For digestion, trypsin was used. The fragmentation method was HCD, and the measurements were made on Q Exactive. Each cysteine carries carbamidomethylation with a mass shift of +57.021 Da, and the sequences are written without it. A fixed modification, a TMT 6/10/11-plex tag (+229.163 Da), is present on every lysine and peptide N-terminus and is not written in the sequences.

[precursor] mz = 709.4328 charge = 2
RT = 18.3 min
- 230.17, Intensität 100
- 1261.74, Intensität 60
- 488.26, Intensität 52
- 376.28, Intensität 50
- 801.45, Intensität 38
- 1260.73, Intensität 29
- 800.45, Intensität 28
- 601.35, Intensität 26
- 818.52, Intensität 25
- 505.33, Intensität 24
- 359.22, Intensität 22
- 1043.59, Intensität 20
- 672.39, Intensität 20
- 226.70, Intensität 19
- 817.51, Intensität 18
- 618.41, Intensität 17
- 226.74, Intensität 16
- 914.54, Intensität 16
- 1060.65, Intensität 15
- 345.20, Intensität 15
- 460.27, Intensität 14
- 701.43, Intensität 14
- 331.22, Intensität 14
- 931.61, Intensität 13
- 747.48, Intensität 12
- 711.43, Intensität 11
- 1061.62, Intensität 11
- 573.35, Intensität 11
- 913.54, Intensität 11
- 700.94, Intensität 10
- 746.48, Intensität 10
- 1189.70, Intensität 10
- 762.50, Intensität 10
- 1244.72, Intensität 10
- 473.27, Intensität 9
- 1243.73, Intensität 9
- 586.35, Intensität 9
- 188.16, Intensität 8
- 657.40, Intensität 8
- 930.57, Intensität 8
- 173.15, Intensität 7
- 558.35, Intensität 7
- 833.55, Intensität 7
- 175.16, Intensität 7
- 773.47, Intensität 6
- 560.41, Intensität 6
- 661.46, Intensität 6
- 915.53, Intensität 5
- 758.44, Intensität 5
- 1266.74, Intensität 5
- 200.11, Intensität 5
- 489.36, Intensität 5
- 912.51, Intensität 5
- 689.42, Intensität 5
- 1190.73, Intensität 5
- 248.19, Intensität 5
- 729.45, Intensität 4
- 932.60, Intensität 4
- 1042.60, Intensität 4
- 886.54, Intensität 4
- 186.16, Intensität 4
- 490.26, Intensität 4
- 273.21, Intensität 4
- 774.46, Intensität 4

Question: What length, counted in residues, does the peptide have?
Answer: The peptide is 8 residues long.

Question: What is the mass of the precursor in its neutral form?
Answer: Evaluating 2 × (m/z − 1.00728) gives 1416.851 Da.

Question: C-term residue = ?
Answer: That is lysine (K).

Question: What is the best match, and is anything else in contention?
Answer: EEIAQIEK (confidence 0.99)

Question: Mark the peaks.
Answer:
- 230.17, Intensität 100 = cleaved tag
- 1261.74, Intensität 60 = unknown
- 488.26, Intensität 52 = b(2)
- 376.28, Intensität 50 = y(1)
- 801.45, Intensität 38 = unknown
- 1260.73, Intensität 29 = unknown
- 800.45, Intensität 28 = b(5)
- 601.35, Intensität 26 = b(3)
- 818.52, Intensität 25 = unknown
- 505.33, Intensität 24 = y(2)
- 359.22, Intensität 22 = b(1)
- 1043.59, Intensität 20 = unknown
- 672.39, Intensität 20 = b(4)
- 226.70, Intensität 19 = unknown
- 817.51, Intensität 18 = y(5)
- 618.41, Intensität 17 = y(3)
- 226.74, Intensität 16 = unknown
- 914.54, Intensität 16 = unknown
- 1060.65, Intensität 15 = unknown
- 345.20, Intensität 15 = unknown
- 460.27, Intensität 14 = a(2)
- 701.43, Intensität 14 = unknown
- 331.22, Intensität 14 = a(1)
- 931.61, Intensität 13 = unknown
- 747.48, Intensität 12 = unknown
- 711.43, Intensität 11 = unknown
- 1061.62, Intensität 11 = unknown
- 573.35, Intensität 11 = a(3)
- 913.54, Intensität 11 = b(6)
- 700.94, Intensität 10 = unknown
- 746.48, Intensität 10 = y(4)
- 1189.70, Intensität 10 = unknown
- 762.50, Intensität 10 = unknown
- 1244.72, Intensität 10 = unknown
- 473.27, Intensität 9 = unknown
- 1243.73, Intensität 9 = unknown
- 586.35, Intensität 9 = unknown
- 188.16, Intensität 8 = unknown
- 657.40, Intensität 8 = unknown
- 930.57, Intensität 8 = unknown
- 173.15, Intensität 7 = unknown
- 558.35, Intensität 7 = unknown
- 833.55, Intensität 7 = unknown
- 175.16, Intensität 7 = unknown
- 773.47, Intensität 6 = unknown
- 560.41, Intensität 6 = unknown
- 661.46, Intensität 6 = unknown
- 915.53, Intensität 5 = unknown
- 758.44, Intensität 5 = unknown
- 1266.74, Intensität 5 = unknown
- 200.11, Intensität 5 = unknown
- 489.36, Intensität 5 = unknown
- 912.51, Intensität 5 = unknown
- 689.42, Intensität 5 = unknown
- 1190.73, Intensität 5 = unknown
- 248.19, Intensität 5 = unknown
- 729.45, Intensität 4 = y(4)-NH3
- 932.60, Intensität 4 = unknown
- 1042.60, Intensität 4 = unknown
- 886.54, Intensität 4 = unknown
- 186.16, Intensität 4 = unknown
- 490.26, Intensität 4 = unknown
- 273.21, Intensität 4 = unknown
- 774.46, Intensität 4 = unknown
Probably co-isolated: DQLATTAIK/2 at m/z 709.95, with b(2) at 473.27; y(3) at 560.41; b(3) at 586.35; b(4) at 657.40; y(4) at 661.46; b(5) at 758.44; y(5) at 762.50; y(6) at 833.55